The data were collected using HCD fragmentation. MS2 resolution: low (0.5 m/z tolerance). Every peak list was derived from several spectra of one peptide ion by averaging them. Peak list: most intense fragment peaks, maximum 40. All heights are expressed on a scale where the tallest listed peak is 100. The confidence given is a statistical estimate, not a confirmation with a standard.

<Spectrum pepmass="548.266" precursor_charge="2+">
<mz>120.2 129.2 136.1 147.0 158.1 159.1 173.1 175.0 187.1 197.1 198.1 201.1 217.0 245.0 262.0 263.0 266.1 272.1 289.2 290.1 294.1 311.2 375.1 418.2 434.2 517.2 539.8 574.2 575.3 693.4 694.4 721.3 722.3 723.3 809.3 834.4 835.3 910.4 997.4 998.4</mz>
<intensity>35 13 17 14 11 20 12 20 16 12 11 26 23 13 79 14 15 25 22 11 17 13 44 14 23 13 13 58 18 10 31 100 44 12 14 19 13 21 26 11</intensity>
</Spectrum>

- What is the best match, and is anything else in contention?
  M[Oxidation]NIFGVENR
Estimated probability: 99%
Other possibilities: nothing close

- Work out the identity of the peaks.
  120.2 immonium F | 158.1 y1-NH3 | 175.0 y1 | 245.0 b2-NH3 | 262.0 b2 | 272.1 y2-NH3 | 289.2 y2 | 375.1 b3 | 418.2 y3 | 517.2 y4 | 574.2 y5 | 575.3 y5 isotope | 721.3 y6 | 722.3 y6 isotope | 834.4 y7

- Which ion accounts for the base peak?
  The peak at m/z 721.3 is y6: the last 6 residues (FGVENR), charge 1+.

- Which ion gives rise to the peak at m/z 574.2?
  m/z 574.2 is y5: the last 5 residues (GVENR), charge 1+.

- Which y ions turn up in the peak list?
  y1, y2, y3, y4, y5, y6 and y7.

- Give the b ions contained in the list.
  b2 and b3.